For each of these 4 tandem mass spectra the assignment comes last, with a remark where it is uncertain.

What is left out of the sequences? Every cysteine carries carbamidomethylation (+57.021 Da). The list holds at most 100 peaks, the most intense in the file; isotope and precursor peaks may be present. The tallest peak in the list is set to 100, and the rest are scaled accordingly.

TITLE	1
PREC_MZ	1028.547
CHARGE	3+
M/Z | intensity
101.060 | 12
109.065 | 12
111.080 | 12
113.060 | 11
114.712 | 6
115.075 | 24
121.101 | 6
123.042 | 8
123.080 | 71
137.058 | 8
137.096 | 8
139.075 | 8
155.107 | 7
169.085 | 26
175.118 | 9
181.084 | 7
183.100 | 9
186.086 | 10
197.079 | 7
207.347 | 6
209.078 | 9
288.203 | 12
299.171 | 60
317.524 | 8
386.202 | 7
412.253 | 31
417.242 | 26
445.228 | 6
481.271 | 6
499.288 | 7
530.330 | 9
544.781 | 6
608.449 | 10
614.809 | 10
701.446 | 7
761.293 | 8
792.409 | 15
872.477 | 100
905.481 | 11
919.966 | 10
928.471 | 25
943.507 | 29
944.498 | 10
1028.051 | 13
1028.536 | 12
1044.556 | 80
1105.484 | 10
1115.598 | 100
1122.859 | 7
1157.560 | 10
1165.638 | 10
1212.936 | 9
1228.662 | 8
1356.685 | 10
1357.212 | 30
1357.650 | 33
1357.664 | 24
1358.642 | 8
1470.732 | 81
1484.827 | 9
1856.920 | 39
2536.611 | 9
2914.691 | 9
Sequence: (+43.01)-AAIISAEGDSKAAELIANSLATAGDGLIELR
Probability: 0.75
Lower-ranked matches: none of these (prob. 0.25)
Interpreted peaks:
mz,ion
175.118,y1
186.086,b2
288.203,y2
299.171,b3
386.202,IANS internal
412.253,b4
417.242,y3
481.271,b5-H2O
499.288,b5
530.330,y4
614.809,b13 2+
792.409,b16 2+
872.477,y8
919.966,b19-NH3 2+
928.471,b19 2+
943.507,y9
1028.536,p 3+
1044.556,y10
1115.598,y11
1157.560,b12
1228.662,y12
1357.664,b14
1470.732,b15

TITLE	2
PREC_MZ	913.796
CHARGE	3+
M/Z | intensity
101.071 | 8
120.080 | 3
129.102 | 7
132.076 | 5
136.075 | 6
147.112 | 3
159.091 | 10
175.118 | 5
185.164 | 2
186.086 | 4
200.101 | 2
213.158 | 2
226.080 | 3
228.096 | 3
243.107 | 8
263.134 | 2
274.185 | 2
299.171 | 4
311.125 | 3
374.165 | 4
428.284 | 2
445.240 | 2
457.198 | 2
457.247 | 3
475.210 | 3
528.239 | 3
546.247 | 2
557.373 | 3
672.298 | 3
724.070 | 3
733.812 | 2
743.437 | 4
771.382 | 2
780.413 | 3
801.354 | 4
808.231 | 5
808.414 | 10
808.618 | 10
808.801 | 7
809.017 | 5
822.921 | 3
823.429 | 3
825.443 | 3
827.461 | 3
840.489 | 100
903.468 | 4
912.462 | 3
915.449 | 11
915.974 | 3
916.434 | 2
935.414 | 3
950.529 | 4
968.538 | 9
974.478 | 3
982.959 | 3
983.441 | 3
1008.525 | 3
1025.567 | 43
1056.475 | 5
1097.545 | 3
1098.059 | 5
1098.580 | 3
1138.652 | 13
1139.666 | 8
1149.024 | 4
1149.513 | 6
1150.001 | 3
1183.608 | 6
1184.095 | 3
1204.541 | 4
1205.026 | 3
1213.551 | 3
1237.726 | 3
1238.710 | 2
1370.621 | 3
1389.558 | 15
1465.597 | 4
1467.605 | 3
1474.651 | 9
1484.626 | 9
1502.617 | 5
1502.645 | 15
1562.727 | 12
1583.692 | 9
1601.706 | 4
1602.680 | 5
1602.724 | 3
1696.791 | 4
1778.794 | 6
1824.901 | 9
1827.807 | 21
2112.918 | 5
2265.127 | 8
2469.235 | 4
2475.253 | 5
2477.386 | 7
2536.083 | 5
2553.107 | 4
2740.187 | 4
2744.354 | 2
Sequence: none found

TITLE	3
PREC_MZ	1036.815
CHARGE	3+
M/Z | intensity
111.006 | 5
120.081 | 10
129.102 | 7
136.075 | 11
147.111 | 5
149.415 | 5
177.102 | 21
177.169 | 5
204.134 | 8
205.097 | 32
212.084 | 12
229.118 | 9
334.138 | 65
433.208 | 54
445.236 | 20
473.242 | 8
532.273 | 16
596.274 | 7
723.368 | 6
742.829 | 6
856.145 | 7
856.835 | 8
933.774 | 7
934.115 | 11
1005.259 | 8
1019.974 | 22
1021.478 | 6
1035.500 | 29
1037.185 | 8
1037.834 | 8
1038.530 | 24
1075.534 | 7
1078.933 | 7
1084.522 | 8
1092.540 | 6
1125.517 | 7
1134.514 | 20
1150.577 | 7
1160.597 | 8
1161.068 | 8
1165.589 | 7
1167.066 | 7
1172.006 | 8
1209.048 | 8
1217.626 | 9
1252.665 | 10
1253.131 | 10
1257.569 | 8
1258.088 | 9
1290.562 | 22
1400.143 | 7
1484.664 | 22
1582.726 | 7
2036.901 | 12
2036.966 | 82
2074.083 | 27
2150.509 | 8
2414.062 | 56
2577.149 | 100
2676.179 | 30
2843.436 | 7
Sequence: not identified

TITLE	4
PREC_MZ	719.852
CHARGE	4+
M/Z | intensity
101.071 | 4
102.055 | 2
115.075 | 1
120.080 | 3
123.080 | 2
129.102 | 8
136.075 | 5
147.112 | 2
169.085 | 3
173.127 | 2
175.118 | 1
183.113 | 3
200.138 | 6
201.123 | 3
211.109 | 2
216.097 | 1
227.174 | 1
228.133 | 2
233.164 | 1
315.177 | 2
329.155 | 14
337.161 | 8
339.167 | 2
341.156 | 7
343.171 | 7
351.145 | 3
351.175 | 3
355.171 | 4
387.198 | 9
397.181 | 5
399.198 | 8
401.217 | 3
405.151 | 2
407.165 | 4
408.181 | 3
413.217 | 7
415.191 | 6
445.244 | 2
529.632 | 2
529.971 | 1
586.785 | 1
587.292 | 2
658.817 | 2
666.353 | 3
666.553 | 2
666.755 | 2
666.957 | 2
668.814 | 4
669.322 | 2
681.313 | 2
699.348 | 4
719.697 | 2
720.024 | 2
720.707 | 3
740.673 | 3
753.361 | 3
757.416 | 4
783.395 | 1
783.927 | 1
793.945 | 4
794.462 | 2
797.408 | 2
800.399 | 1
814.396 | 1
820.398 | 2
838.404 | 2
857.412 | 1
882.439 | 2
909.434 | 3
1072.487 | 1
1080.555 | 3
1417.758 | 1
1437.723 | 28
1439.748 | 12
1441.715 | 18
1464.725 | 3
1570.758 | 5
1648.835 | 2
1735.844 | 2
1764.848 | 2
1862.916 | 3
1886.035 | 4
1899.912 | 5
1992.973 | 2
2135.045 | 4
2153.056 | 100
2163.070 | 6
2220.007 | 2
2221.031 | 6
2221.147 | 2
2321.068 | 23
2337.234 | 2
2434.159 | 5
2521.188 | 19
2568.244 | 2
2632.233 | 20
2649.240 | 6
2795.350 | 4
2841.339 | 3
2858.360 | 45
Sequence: no reliable match

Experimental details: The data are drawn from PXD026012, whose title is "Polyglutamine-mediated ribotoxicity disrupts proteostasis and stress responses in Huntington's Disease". Species listed for the study: Homo sapiens and Mus musculus. The study asks how polyglutamine-expanded huntingtin disrupts translation, leading to ribosome pausing, collisions and eIF5A depletion in Huntington's disease models. Proteomics was done on isolated polysomes, including RNase-digested polysomes, and on detergent-resistant aggregate fractions from HD mouse brain and cultured cells. Proteins were proteolysed with trypsin. Fragment m/z values are singly charged equivalents where a charge could be assigned, and as recorded otherwise.